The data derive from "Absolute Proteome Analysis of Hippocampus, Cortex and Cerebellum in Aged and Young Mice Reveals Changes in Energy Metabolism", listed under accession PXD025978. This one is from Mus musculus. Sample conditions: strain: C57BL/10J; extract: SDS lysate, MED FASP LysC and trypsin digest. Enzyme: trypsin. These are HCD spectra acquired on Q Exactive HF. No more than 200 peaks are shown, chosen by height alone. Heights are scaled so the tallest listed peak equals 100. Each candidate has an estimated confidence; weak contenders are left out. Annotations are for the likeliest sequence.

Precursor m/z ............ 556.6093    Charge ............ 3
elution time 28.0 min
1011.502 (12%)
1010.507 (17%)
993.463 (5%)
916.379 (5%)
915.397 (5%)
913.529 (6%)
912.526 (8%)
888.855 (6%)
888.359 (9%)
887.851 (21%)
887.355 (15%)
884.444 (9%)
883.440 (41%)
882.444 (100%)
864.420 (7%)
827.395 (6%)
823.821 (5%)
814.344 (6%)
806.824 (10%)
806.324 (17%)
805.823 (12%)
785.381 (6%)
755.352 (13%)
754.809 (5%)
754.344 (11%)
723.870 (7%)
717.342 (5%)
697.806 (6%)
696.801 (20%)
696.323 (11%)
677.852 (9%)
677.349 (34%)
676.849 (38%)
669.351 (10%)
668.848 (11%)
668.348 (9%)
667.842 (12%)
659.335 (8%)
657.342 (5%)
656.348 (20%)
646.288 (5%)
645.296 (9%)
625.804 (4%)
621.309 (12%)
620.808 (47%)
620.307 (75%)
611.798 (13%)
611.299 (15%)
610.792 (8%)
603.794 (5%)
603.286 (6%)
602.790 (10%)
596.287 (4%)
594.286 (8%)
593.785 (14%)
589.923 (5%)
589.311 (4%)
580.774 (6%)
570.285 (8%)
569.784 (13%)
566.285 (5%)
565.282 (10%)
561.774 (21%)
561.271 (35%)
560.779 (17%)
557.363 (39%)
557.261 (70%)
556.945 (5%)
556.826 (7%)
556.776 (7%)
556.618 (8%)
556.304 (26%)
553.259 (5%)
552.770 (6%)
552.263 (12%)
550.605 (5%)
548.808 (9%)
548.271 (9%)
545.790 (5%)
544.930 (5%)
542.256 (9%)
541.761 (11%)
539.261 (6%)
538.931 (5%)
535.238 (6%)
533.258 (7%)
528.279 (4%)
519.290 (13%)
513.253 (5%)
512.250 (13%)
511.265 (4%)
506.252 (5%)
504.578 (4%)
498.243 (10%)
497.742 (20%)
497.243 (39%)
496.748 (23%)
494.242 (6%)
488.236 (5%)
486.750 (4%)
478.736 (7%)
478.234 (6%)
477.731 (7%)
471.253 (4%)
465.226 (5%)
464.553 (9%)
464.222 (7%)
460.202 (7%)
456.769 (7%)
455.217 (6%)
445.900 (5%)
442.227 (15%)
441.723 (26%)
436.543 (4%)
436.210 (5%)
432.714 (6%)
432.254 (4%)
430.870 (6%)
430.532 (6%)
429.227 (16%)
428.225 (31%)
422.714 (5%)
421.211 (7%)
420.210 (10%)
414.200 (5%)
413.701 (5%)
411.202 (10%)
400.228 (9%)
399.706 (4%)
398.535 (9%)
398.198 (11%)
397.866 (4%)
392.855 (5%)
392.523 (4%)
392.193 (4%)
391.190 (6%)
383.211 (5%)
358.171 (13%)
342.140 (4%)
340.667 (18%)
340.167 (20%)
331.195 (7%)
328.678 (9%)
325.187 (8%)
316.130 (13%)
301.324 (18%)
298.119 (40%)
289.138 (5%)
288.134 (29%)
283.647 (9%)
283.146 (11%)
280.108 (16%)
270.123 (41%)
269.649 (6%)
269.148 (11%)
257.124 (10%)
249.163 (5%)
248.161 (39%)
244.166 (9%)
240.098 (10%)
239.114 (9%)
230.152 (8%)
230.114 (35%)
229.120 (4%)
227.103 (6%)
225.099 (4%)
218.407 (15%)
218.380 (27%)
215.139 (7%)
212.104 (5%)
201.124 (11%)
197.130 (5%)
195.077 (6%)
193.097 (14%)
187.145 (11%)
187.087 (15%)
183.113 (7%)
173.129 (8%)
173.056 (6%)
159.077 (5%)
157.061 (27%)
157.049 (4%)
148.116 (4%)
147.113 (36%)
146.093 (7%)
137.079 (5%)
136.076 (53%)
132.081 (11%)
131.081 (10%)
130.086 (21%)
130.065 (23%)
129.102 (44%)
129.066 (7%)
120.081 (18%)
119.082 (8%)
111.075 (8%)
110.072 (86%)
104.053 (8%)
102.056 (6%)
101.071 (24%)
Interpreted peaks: y7 (882.444); immonium H (110.072); y10^2+ (620.307); y10^2+ 13C (620.808); y1-18 (129.102); y7 13C (883.440); b2-18 (298.119); y8-17^2+ (497.243); y11^2+ (676.849); y1 (147.113); int. TQ (230.114); y9-17^2+ (561.271); y11^2+ 13C (677.349); a2 (288.134); y7^2+ (441.723); immonium Q (101.071); y8-18^2+ (496.748); y1-17 (130.086); y9-17^2+ 13C (561.774); y8-17^2+ 13C (497.742); y5 (656.348); y8 (1010.507); y9-18^2+ (560.779); y10-18^2+ (611.299); y7^2+ 13C (442.227); b2 (316.130); y9^2+ (569.784); y4 (519.290); y10-18^2+ 13C (611.798); int. TQQ (358.171); b4-18 (512.250); y11-18^2+ (667.842); y8 13C (1011.502); y10^2+ 13C2 (621.309); y11-18^2+ 13C2 (668.848); int. LT-28 (187.145); y11-18^2+ 13C3 (669.351); int. QQ (257.124); b3-18 (411.202); y8-17^2+ 13C2 (498.243); y11^2+ 13C2 (677.852); y5^2+ (328.678); y11-18^2+ 13C (668.348); y7 13C2 (884.444); immonium H 13C (111.075); y9^2+ 13C (570.285); int. LT (215.139); int. PE (227.103); a1 (102.056); a2 13C (289.138); b4-18 13C (513.253); int. TQ-18 (212.104); prec-18^3+ (550.605); int. LT-18 (197.130); y3 (432.254); y1 13C (148.116); int. LTQQ (471.253); int. HS (225.099)
Best candidate: EWLTQQPEHSREK
Chance of being right: 0.99
Competing matches: none
Chemical formula: C72H110N22O24
Calculated monoisotopic mass: 1666.8063 Da
Error: -0.2 ppm
Matched intensity: 46%
Bonds covered: 9 of 12
Neutral mass: 1666.806 Da
Residues whose order the peaks leave open: E1-W2, P7-E8, R11-E12